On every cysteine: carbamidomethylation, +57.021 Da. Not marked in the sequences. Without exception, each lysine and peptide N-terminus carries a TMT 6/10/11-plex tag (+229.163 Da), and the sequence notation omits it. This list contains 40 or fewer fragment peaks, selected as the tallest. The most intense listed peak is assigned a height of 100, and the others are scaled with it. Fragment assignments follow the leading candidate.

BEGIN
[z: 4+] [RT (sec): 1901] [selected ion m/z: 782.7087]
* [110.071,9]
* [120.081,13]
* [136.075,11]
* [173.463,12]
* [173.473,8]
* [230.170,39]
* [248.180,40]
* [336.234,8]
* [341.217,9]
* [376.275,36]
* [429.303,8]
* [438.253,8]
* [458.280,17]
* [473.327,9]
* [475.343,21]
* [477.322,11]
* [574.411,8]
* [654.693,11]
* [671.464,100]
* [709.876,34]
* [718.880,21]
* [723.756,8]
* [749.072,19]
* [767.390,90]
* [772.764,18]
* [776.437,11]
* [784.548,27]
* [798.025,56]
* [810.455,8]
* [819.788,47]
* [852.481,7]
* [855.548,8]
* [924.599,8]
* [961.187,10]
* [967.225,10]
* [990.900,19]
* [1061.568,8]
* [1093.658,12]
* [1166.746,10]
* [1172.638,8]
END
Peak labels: 376.275 (y1 +K); 475.343 (y2 +V); 574.411 (y3 +V); 671.464 (y4 +P); 336.234 (y4++); 784.548 (y5 +L); 1166.746 (y8 +PWV); 798.025 (y10++ +AK); 458.280 (b2 +ID); 709.876 (b11++); 767.390 (b12++ +N(+0.98)); 654.693 (b14+++ +AK); 749.072 (b16+++ +PW); 1172.638 (b17++ +V); 819.788 (b18+++ +L); 341.217 (internal LGIG); 429.303 (internal AK); 136.075 (immonium Y); 230.170 (cleaved tag)
Best hit: IDLGIGAYRDDN(+0.98)AKPWVLPVVK, 0.90
PTMs: deamidation on N12
Elemental formula: C137[13C]12H238N31[15N]3O38
Explained intensity: 68%
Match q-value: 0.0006
Source protein: Aspartate aminotransferase (CTHT_0031520, G0S4M3)
Residues: 70-91
Organism: Chaetomium thermophilum
Observed mass: 3126.806 Da
Residues whose order the peaks leave open: I1-D2, L3-D11, A13-K14, P15-W16

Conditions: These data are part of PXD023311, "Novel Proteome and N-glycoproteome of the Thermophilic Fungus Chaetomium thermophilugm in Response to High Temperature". This sample is of Thermochaetoides thermophila origin. Sample conditions: strain: CGMCC 3.17990; material: mycelium; medium: CCM medium; time: 3 days growth; temperature: 30, 50 and 55 °C mixed in one TMT set; fraction: 17. Digestion enzyme: trypsin. Precursors were fragmented using HCD; instrument: Q Exactive Plus.